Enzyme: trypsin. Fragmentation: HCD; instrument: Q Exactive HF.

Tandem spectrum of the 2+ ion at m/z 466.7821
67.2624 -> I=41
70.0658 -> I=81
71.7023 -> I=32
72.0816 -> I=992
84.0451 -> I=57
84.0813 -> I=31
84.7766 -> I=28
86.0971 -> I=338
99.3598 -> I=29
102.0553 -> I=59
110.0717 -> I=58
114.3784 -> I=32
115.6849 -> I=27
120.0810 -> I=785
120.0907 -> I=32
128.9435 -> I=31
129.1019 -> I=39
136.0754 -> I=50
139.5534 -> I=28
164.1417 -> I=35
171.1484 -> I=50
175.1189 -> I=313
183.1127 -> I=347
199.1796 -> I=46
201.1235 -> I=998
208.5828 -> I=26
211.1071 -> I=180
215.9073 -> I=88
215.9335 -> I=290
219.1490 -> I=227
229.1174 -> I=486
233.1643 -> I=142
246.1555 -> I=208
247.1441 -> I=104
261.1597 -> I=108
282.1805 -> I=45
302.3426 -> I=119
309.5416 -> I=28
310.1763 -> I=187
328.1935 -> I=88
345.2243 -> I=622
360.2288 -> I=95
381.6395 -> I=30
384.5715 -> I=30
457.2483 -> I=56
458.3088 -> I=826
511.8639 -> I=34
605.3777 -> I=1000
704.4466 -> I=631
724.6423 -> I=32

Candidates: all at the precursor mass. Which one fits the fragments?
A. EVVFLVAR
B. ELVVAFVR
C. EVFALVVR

Candidate A. The b and y ion matches total 7 for A, 1 for B and 3 for C.

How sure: almost certain
Labelled peaks:
m/z 72.0816: Imm-V
m/z 84.0451: Imm-E-18
m/z 86.0971: Imm-L/I
m/z 102.0553: a1
m/z 120.0810: Imm-F
m/z 175.1189: y1
m/z 201.1235: a2
m/z 211.1071: b2-18
m/z 219.1490: internal-VF-28
m/z 229.1174: b2
m/z 233.1643: internal-FL-28
m/z 246.1555: y2
m/z 247.1441: internal-VF
m/z 261.1597: internal-FL
m/z 310.1763: b3-18
m/z 345.2243: y3
m/z 360.2288: internal-VFL
m/z 457.2483: b4-18
m/z 458.3088: y4
m/z 605.3777: y5
m/z 704.4466: y6